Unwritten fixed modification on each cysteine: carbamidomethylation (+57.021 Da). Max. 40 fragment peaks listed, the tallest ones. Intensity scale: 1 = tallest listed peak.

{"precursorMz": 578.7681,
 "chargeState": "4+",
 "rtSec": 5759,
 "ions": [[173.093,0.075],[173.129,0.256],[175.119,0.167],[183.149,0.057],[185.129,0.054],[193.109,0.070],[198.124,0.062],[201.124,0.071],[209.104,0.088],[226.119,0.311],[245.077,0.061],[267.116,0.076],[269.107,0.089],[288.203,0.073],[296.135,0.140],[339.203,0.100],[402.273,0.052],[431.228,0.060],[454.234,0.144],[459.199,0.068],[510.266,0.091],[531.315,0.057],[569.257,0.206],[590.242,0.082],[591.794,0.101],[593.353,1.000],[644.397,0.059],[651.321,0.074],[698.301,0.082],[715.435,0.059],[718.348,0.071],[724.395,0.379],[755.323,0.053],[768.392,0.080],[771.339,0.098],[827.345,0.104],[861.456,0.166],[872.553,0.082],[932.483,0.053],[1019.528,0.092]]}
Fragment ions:
y1 +R 175.119
y2 +L 288.203
y5 +PAH 593.353
y6 +M 724.395
y7 +H 861.456
y7++ 431.228
y8 +A 932.483
y9 +S 1019.528
y9++ 510.266
y10++ +Y 591.794
b2 +TA 173.093
PQ-CO internal 198.124
AH internal 209.104
PQ internal 226.119
DE internal 245.077
HM internal 269.107
SAH internal 296.135
PQL internal 339.203
PQLD internal 454.234
YSAH internal 459.199
PQLDD internal 569.257
PQLDDE internal 698.301
Peptide: TAPQLDDEEMYSAHMPAHLR
Assignment confidence: 0.90
Close rivals: n/a
Elemental formula: C98H150N28O33S2
Mass error: +3.1 ppm
Share of listed intensity explained: 71%
Bonds covered: 9 of 19
Protein match: Marginal zone B- and B1-cell-specific protein (MZB1, Q8WU39)
Location: 30-49
Residues the ladder does not order: T1-A2, P3-M10, P16-H18

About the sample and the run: The origin of the sample is Homo sapiens. Experimental condition: material: colon mucosa biopsy; clinical group: rheumatoid arthritis, gastrointestinal healthy; method: label-free LC-MS/MS, Q Exactive Plus, positive DDA. The method of fragmentation was HCD.